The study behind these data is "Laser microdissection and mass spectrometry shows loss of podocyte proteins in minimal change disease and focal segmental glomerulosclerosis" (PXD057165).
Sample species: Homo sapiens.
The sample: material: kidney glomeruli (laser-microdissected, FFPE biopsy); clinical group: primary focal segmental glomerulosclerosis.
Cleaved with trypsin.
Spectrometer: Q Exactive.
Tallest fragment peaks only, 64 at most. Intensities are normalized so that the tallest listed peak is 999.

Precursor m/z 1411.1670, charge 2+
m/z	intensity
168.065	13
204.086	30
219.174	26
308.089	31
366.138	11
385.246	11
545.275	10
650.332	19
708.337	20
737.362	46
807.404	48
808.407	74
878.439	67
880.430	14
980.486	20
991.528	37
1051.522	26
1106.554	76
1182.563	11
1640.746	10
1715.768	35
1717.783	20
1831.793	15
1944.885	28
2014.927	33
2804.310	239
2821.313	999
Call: EK[Methyl]LC[Carbamidomethyl]YVALDFE[Methyl]NEMATAASSSSLEK
Probability: 35%
Other possibilities: EK[Methyl]LC[Carbamidomethyl]YVALDFENE[Methyl]MATAASSSSLEK 35%; E[Methyl]KLC[Carbamidomethyl]YVALDFE[Methyl]NEMATAASSSSLEK 10%; E[Methyl]KLC[Carbamidomethyl]YVALDFENE[Methyl]MATAASSSSLEK 10%
The peaks do not settle the modification site.
Fragment annotation for the leading candidate: 2821.313 precursor; 1106.554 b9; 808.407 y8; 878.439 b7; 807.404 b6; 737.362 y7; 991.528 b8; 1715.768 y16; 2014.927 y19; 1051.522 y11; 708.337 b5; 980.486 y10; 650.332 y6; 385.246 b3; 1182.563 y12; 545.275 b4